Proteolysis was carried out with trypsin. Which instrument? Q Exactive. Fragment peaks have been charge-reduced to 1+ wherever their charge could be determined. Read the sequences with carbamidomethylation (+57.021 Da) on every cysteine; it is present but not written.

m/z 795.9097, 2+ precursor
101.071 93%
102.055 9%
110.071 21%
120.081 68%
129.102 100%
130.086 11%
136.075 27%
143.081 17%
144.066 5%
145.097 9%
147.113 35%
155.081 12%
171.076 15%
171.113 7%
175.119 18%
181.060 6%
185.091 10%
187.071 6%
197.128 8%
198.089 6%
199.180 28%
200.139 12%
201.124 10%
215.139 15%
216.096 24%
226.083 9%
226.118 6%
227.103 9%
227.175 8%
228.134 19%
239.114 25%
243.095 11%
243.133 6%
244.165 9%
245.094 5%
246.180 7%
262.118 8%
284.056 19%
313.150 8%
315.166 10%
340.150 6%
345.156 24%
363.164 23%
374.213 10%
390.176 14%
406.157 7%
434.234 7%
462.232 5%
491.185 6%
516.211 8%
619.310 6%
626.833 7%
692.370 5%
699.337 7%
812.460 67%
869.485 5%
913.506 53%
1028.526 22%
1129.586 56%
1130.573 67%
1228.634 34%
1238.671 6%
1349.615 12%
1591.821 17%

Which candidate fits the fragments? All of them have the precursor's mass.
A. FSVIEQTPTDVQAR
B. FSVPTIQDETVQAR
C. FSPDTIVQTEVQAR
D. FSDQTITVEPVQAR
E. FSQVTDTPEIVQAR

Answer: E

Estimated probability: 99%
Assignments:
mz,ion
101.071,immonium Q
102.055,immonium E
120.081,immonium F
175.119,y1
315.166,int SQV
345.156,b3-H2O
363.164,b3
374.213,y3
434.234,a4
462.232,b4
812.460,y7
913.506,y8
1028.526,y9
1129.586,y10
1228.634,y11